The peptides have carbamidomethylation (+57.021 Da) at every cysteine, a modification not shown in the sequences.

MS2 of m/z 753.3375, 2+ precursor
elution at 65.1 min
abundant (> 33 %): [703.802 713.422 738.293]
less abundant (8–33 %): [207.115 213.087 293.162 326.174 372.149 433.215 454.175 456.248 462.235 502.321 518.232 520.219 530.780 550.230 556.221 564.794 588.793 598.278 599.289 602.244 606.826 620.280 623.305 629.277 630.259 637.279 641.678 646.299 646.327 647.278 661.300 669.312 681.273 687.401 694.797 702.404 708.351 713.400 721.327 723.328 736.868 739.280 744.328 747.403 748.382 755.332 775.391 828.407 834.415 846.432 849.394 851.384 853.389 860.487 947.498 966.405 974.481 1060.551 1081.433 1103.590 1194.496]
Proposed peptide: VPDIDDIGMMEDR [0.99]
Modified residues: none | Monoisotopic mass: 1504.6538 Da | Precursor mass error: +4.4 ppm | Explained intensity: 28% | Bond coverage: 7 of 12 | Observed mass: 1504.660 Da | Order not fixed by the main ion series: P2-I4, M10-R13
Peak identities: 326.174 [internal-PDI] | 550.230 [y4] | 637.279 [b6-H2O] | 669.312 [internal-PDIDDI] | 681.273 [y5] | 694.797 [y12-H2O^2+] | 703.802 [y12^2+] | 738.293 [y6] | 744.328 [precursor-H2O^2+] | 851.384 [y7] | 966.405 [y8] | 1081.433 [y9]

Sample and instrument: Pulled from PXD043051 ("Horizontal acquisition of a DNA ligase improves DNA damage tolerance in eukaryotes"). Sample origin: Adineta vaga. The sample: material: whole animal soluble protein extract. Peptides were generated by digestion with trypsin. The mass spectrometer used for acquisition was timsTOF Pro.